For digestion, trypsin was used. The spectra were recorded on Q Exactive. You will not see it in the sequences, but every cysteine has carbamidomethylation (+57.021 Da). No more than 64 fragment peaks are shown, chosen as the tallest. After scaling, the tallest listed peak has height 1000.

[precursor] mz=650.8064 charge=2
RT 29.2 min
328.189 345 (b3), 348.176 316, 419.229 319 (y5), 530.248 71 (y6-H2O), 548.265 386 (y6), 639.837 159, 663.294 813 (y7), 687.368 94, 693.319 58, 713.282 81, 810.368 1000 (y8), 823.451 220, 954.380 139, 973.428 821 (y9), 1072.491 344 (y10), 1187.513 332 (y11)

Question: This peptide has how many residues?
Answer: The peptide has 12 residues.

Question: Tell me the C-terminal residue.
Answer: Lysine, written K.

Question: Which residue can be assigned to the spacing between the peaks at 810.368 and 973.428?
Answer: The spacing of 163.060 matches tyrosine (Y), whose residue mass is 163.063.

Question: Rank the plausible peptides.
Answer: IDVYFN[+0.9840]EASGGK
Estimated confidence: secure, 99%

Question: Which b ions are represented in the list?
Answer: b3.

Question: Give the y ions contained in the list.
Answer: y5, y6, y7, y8, y9, y10 and y11.

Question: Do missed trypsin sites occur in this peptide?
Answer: None.

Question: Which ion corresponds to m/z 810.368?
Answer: It is y8 at m/z 810.368: the last 8 residues (FNEASGGK), charge 1+.